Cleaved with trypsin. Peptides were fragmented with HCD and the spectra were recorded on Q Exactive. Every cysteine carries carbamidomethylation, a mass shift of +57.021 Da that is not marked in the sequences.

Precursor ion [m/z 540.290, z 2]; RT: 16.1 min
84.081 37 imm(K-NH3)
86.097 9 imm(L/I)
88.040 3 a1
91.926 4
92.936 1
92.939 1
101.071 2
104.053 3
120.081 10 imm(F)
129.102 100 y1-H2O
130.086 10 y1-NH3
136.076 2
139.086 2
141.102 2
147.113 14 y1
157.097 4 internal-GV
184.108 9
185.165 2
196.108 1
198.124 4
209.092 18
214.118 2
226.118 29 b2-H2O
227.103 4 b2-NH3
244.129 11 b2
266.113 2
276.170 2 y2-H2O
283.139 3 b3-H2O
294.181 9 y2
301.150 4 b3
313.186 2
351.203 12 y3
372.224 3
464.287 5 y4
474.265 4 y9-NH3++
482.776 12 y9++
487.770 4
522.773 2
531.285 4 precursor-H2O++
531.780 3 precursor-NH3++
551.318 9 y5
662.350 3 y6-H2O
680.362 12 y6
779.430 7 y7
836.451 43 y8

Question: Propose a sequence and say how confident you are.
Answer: DKGVESLGFK [99%]

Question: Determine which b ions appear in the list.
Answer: b2 and b3.

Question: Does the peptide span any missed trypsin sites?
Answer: 1 altogether: after K2.